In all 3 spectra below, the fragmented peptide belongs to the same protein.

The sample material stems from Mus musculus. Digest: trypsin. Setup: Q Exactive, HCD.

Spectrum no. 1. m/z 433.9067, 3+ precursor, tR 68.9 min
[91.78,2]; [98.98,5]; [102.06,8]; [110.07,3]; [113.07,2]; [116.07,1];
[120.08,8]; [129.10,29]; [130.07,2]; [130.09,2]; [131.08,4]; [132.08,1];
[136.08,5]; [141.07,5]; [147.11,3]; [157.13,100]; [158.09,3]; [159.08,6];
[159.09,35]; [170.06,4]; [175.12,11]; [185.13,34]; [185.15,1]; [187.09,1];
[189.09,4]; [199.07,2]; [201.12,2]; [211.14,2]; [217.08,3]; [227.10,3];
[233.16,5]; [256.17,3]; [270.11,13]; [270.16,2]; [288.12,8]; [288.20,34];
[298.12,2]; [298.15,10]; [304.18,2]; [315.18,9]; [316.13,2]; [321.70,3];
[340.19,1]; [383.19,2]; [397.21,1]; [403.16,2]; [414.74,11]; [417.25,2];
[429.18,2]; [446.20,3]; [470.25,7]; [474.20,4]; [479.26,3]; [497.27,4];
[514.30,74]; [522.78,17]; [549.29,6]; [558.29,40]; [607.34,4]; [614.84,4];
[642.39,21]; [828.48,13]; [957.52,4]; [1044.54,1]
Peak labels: a2 = 157.13 | y4 = 514.30 | y9^2 = 558.29 | immonium W = 159.09 | y2 = 288.20 | b2 = 185.13 | y5 = 642.39 | y8^2 = 522.78 | y6 = 828.48 | int ASE-H2O = 270.11 | y1 = 175.12 | y6^2 = 414.74 | int WK = 315.18 | immonium E = 102.06 | int ASE = 288.12 | y7-H2O^2 = 470.25 | y9-H2O^2 = 549.29 | int AS = 159.08 | int AS-H2O = 141.07 | int AS-CO = 131.08 | y7 = 957.52 | int ASEW = 474.20 | y10^2 = 614.84 | int SE-CO = 189.09 | y4-NH3 = 497.27 | y7^2 = 479.26 | y5^2 = 321.70 | int PE = 227.10 | int SE = 217.08 | y1-NH3 = 158.09 | b3 = 256.17 | int EW-H2O = 298.12 | int SEW = 403.16 | int SE-H2O = 199.07 | y3 = 417.25 | int EW = 316.13 | int PEI = 340.19 | y8 = 1044.54
Sequences that fit:
- ALASEWKPEIR	99%

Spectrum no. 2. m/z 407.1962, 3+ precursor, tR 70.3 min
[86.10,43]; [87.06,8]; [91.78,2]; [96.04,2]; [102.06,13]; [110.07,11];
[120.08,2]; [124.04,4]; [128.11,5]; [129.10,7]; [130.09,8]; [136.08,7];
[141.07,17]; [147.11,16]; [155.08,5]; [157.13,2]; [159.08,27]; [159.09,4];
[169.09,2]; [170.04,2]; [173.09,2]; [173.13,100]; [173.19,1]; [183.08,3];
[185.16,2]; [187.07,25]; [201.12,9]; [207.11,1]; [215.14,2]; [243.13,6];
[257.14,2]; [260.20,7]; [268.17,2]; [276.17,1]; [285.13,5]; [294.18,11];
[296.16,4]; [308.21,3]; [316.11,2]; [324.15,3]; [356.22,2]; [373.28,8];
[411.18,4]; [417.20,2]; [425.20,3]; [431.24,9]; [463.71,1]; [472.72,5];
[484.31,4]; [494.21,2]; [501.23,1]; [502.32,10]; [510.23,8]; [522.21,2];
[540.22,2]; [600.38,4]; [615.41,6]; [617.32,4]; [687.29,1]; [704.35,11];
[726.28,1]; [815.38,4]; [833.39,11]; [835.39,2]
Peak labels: a2 = 173.13 | immonium L/I = 86.10 | int GE-CO = 159.08 | int GE = 187.07 | y1 = 147.11 | immonium E = 102.06 | y2 = 294.18 | y6 = 833.39 | immonium H = 110.07 | y5 = 704.35 | b2 = 201.12 | y3 = 431.24 | y8^2 = 510.23 | y1-NH3 = 130.09 | y1-H2O = 129.10 | y7-H2O^2 = 472.72 | int HF = 285.13 | int SWH = 411.18 | immonium W = 159.09 | y4 = 617.32 | y6-H2O = 815.38 | int WH = 324.15 | int ESWH = 540.22 | immonium F = 120.08 | y6^2 = 417.20 | int GEE = 316.11 | int HF-CO = 257.14 | y8-H2O^2 = 501.23 | y2-H2O = 276.17
Sequences that fit:
- SLGEESWHFK	99%

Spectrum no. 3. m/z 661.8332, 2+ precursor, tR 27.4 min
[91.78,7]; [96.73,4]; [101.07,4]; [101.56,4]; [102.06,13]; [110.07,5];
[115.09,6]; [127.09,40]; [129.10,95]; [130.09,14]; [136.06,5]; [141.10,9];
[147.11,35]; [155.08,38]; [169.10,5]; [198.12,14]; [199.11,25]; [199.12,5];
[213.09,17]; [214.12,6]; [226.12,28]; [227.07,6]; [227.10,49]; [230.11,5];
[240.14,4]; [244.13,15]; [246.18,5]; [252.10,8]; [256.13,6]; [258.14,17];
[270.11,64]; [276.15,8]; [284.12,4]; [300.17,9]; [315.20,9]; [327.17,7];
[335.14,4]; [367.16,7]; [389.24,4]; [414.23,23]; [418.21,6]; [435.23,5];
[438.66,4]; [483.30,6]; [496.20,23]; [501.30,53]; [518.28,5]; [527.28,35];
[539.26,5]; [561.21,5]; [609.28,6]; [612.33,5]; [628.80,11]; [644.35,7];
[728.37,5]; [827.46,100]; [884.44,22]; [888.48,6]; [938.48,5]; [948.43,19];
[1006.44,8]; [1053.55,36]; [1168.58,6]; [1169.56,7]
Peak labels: y8 = 827.46 | y1-H2O = 129.10 | b3 = 270.11 | y5 = 501.30 | int PE = 227.10 | a2 = 127.09 | b2 = 155.08 | y10 = 1053.55 | y10^2 = 527.28 | y1 = 147.11 | int QP = 226.12 | int PT = 199.11 | b5 = 496.20 | y8^2 = 414.23 | int GTV = 258.14 | int PD = 213.09 | y1-NH3 = 130.09 | int QP-CO = 198.12 | immonium E = 102.06 | b3-H2O = 252.10 | int PTQ = 327.17 | b4 = 367.16 | int PGT = 256.13 | y11 = 1168.58 | y5-H2O = 483.30 | y10-H2O^2 = 518.28 | y6-NH3 = 612.33 | y2 = 246.18 | int TQ = 230.11 | int GTV-H2O = 240.14 | immonium Q = 101.07
Sequences that fit:
- GPDPEPTQPGTVK	99%

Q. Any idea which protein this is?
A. Neural cell adhesion molecule 1 (Ncam1, P13595).

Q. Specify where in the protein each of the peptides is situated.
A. SLGEESWHFK (540-549), ALASEWKPEIR (641-651), GPDPEPTQPGTVK (982-994).

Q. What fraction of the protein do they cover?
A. 3% (34 of 1115 residues).